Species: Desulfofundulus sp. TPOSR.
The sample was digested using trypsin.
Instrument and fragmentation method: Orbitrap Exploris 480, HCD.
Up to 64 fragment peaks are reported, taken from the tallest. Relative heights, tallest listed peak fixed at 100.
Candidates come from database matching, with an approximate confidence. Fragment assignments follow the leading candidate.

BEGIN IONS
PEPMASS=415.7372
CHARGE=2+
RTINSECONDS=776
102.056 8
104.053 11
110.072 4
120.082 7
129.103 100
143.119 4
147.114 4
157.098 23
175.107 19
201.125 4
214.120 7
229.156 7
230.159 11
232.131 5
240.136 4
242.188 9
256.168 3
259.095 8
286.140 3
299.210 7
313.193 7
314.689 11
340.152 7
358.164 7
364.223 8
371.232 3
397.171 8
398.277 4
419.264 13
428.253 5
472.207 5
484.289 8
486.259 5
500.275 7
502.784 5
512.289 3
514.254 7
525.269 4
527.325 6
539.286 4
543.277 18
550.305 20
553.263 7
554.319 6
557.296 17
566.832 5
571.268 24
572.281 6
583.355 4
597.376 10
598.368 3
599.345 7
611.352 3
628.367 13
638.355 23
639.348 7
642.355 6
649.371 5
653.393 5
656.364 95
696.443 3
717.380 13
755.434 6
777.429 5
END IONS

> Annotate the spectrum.
y2 +VG	175.107
y3 +G	232.131
y7	717.380
b2 +LK	242.188
b3 +E	371.232
b4 +E	500.275
b5 +V	599.345
b6 +G	656.364
b7 +V	755.434
y2-H2O	157.098
y3-H2O	214.120
b6-H2O	638.355
a6	628.367
internal-VGV	256.168
internal-EVG	286.140
internal-EEV-H2O	340.152
internal-EEV	358.164
internal-KEEV	486.259
immonium E	102.056

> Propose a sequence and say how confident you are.
LKEEVGVG
Posterior probability: 99%

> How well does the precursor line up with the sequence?
Error +6.4 ppm vs. calculated m/z 415.7345.

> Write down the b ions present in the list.
b2, b3, b4, b5, b6 and b7.

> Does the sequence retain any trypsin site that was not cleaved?
missed=1; after K2.